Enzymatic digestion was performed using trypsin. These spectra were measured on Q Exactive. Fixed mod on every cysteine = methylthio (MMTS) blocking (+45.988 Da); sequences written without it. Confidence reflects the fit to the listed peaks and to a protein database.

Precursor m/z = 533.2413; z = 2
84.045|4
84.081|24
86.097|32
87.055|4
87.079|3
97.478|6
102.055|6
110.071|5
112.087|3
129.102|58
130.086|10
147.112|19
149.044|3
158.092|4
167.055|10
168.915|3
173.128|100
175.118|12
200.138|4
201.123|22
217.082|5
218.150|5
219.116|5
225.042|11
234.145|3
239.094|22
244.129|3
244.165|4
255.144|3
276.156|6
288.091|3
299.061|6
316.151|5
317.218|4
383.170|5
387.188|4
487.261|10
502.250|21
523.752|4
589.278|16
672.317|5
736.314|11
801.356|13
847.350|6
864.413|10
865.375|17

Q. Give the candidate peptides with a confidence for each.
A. {"SLEM[Oxidation]SPEEK": "99%"}

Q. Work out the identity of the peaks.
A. 147.112 = y1, 276.156 = y2, 502.250 = y4, 589.278 = y5, 736.314 = y6, 201.123 = b2, 129.102 = y1-H2O, 130.086 = y1-NH3, 387.188 = y3-H2O, 672.317 = y6-CH4SO, 801.356 = y7-CH4SO, 847.350 = y7-H2O, 173.128 = a2, 84.045 = imm. E-H2O, 84.081 = imm. K-NH3, 86.097 = imm. L/I, 102.055 = imm. E

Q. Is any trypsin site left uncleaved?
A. None.